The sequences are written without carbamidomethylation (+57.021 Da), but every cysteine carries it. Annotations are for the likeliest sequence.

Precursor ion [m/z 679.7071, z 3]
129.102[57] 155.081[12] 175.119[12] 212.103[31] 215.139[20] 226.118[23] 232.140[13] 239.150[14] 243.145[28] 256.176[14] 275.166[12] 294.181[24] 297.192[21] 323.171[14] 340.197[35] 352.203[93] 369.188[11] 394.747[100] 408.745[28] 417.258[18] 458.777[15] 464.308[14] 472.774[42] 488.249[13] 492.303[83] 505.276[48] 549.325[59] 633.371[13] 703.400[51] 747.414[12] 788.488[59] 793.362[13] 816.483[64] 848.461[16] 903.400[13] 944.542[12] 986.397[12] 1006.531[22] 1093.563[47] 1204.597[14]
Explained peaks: y2 at 294.181; y4 at 505.276; y5 at 633.371; y6 at 747.414; y7 at 848.461; y9 at 1006.531; y10 at 1093.563; b2 at 256.176; b4 at 492.303; b5 at 549.325; b5^2+ at 275.166; b7 at 703.400; b7^2+ at 352.203; b8 at 816.483; b8^2+ at 408.745; b9 at 944.542; b9^2+ at 472.774; y4-NH3 at 488.249; y11-NH3 at 1204.597; b2-NH3 at 239.150; a4 at 464.308; a8 at 788.488; internal-GP at 155.081; internal-PN at 212.103; internal-NK at 243.145; internal-NKP at 340.197
Possible sequences: {"VRVHGPGIQSGTTNKPNKF": 0.99}
PTMs: none | Theoretical neutral mass: 2036.0916 Da | Share of listed intensity explained: 72% | Cleavages seen: 12 of 18 | Organism: Homo sapiens

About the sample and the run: The sample comes from Homo sapiens. Sample details: clinical group: histologically normal; time: adult; material: rectum; extract: basic reversed-phase peptide fractionation; method: basic reversed-phase fractionation, LTQ Orbitrap Elite; fraction: 09. Tandem mass spectra were obtained by HCD.